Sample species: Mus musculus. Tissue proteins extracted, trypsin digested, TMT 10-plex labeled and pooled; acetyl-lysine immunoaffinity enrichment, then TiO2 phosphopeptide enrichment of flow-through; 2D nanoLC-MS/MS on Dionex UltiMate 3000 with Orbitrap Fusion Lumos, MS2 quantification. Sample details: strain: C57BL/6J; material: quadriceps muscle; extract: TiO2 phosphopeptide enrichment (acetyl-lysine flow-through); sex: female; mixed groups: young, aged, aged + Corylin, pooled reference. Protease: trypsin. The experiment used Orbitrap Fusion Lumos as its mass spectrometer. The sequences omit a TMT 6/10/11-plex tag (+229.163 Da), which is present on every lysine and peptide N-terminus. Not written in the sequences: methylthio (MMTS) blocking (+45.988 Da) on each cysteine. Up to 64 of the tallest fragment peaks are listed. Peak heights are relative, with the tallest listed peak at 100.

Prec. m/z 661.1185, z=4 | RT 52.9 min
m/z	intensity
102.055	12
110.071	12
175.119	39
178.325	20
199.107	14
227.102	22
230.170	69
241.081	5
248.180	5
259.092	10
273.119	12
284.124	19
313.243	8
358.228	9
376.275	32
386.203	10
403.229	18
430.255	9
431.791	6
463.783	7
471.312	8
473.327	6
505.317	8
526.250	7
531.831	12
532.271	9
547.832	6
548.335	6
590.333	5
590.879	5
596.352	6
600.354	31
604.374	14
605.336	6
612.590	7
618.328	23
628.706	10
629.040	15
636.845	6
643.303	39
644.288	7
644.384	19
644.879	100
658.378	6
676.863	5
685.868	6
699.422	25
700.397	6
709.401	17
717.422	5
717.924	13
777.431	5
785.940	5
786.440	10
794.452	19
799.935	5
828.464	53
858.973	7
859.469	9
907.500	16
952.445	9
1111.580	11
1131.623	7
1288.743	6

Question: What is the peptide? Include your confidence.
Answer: QLEVEPEGLEPEAEKQ[+0.9840]K
Confidence: firm, 99%

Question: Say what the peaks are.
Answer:
imm E	102.055
int EP-CO	199.107
int EP	227.102
cleaved tag	230.170
int PEG	284.124
b1	358.228
y1	376.275
y7+++	430.255
y3++	431.791
b2	471.312
y2	505.317
int PEGLE	526.250
y5++	531.831
y6++	596.352
b3	600.354
y12+++	605.336
y7++	644.879
b4	699.422
y8-H2O++	700.397
y8++	709.401
y10-NH3++	785.940
y10++	794.452
b5	828.464
y11++	858.973
y11++ M+1	859.469
y12++	907.500
b8	1111.580
y7	1288.743

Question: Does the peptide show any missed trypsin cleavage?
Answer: 1 skipped, after K15.